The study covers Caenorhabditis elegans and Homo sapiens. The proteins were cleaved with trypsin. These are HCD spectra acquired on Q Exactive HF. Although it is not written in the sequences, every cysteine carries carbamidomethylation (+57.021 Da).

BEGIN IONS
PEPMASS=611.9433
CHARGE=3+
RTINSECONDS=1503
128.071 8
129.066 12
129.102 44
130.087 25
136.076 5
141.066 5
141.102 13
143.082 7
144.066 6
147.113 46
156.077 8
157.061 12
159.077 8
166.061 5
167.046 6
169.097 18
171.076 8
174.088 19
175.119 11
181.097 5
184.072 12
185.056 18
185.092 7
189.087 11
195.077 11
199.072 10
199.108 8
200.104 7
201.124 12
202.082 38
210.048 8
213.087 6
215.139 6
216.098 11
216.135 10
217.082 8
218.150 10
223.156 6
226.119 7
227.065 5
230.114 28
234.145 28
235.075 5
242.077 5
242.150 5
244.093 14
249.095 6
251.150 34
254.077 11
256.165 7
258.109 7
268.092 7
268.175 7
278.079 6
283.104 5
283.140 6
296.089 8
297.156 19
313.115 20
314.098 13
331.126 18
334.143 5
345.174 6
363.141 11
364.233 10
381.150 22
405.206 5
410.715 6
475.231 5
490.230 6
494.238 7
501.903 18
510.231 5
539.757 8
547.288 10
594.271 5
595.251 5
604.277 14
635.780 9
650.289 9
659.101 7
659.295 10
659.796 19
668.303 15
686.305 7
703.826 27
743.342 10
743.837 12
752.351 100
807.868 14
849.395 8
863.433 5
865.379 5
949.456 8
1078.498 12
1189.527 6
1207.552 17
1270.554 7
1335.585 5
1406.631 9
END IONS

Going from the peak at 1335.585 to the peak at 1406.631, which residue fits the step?
A residue mass of 71.037, that of alanine (A), matches the observed gap of 71.046.

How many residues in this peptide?
Length: 16 residues.

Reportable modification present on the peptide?
No.

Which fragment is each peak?
147.113	y1
234.145	y2
410.715	y7++
949.456	y8
475.231	y8++
1078.498	y9
539.757	y9++
1207.552	y10
604.277	y10++
1335.585	y11
668.303	y11++
1406.631	y12
703.826	y12++
752.351	y13++
501.903	y13+++
202.082	b2
331.126	b3
129.102	y1-H2O
130.087	y1-NH3
216.135	y2-H2O
345.174	y3-H2O
1189.527	y10-H2O
659.295	y11-H2O++
659.796	y11-NH3++
743.342	y13-H2O++
743.837	y13-NH3++
807.868	y14-H2O++
184.072	b2-H2O
185.056	b2-NH3
313.115	b3-H2O
314.098	b3-NH3
174.088	a2
141.102	internal PA-CO
169.097	internal PA
189.087	internal SE-CO
199.072	internal SE-H2O
200.104	internal AQ
217.082	internal SE
230.114	internal QE-CO
258.109	internal QE
297.156	internal PAQ

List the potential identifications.
NSEPAQEEETRAEESK
Reliability: 99%
Runners-up: none found